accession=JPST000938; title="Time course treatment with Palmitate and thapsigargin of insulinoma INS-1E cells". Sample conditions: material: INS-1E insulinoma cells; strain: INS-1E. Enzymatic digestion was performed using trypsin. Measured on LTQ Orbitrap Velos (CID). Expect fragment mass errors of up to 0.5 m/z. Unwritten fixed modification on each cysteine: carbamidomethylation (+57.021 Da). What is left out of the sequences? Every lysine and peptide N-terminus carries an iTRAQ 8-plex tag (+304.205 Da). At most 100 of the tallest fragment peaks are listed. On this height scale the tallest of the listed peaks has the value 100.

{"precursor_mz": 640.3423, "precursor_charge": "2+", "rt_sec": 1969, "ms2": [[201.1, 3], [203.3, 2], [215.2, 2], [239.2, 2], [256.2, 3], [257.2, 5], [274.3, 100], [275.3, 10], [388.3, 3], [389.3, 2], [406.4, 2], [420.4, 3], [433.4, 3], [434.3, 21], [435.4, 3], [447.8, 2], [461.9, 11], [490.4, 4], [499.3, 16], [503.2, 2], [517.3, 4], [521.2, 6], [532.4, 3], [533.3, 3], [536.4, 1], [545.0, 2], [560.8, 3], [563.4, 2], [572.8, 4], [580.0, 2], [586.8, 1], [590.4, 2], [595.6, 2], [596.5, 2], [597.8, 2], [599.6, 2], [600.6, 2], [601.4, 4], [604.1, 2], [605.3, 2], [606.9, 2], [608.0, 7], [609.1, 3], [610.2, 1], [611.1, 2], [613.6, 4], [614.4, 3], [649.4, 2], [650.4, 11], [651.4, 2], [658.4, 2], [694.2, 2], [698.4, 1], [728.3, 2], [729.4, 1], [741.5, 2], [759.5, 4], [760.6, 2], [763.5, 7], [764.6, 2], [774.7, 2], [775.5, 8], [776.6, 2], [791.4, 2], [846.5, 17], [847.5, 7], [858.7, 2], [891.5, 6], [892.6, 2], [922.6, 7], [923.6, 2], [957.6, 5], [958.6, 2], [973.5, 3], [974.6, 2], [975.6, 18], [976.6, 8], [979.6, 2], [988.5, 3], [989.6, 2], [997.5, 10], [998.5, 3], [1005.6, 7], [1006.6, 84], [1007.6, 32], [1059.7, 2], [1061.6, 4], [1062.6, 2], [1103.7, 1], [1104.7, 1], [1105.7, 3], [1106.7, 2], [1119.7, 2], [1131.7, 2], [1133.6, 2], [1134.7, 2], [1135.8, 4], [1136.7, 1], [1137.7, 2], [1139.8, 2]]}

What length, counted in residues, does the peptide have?
Number of residues: 8.

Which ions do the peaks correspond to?
- y2 +VR, 274.3
- y4 +QD, 517.3
- y6 +EL, 759.5
- y7 +S, 846.5
- b1 +E, 434.3
- b3 +SE, 650.4
- b4 +L, 763.5
- b5 +Q, 891.5
- b6 +D, 1006.6
- b7 +V, 1105.7
- y2-H2O, 256.2
- y2-NH3, 257.2
- y4-H2O, 499.3
- b6-H2O, 988.5
- b1 isotope, 435.4
- b3 isotope, 651.4
- y6 isotope, 760.6
- b4 isotope, 764.6
- y7 isotope, 847.5
- b5 isotope, 892.6
- b6 isotope, 1007.6
- b7 isotope, 1106.7

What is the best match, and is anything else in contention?
ESELQDVR
Match confidence: 0.99